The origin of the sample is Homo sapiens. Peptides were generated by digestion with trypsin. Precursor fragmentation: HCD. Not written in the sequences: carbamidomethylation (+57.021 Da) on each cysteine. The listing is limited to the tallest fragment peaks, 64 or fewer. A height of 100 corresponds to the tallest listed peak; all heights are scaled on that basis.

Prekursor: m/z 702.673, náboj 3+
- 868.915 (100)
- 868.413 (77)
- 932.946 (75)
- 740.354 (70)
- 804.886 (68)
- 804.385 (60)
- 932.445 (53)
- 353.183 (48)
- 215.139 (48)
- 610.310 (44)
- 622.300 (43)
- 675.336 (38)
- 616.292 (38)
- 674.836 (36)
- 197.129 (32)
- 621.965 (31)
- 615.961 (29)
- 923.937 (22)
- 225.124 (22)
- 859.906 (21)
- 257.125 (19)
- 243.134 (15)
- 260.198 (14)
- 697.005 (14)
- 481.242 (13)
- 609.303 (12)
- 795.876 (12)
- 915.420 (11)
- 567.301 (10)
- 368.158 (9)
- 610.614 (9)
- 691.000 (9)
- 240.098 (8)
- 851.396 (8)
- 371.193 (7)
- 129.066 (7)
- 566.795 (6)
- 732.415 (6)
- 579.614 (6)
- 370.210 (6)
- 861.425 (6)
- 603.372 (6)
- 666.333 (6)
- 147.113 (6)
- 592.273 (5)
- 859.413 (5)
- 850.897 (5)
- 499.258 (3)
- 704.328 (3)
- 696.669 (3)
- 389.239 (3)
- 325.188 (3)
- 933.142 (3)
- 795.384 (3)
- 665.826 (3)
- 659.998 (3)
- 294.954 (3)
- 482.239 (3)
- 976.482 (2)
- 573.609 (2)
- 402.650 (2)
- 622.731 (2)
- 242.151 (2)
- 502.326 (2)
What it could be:
- EIQQQMESRDEETLELK | high
Mods: none
Chemical formula: C86H144N24O35S
Bonds covered: 14 of 16
Measured neutral mass: 2104.997 Da
Matched peaks: y1 (147.113), a2 (215.139), b2-H2O (225.124), int. IQ (242.151), b2 (243.134), int. QQ (257.125), y2 (260.198), b3-H2O (353.183), int. IQQ (370.210), b3 (371.193), y3 (389.239), b4-H2O (481.242), b4 (499.258), y4 (502.326), y9++ (566.795), y5 (603.372), b5-H2O (609.303), y10++ (610.310), y15+++ (621.965), y15+++ isotope (622.300), y11-H2O++ (665.826), y11++ (674.836), y11++ isotope (675.336), precursor-H2O+++ (696.669), precursor-NH3+++ (697.005), y6 (732.415), y12++ (740.354), y13-H2O++ (795.384), y13-NH3++ (795.876), y13++ (804.385), y13++ isotope (804.886), y14-H2O++ (859.413), y14-NH3++ (859.906), y14++ (868.413), y14++ isotope (868.915), y15-NH3++ (923.937), y15++ (932.445), y15++ isotope (932.946), y8 (976.482)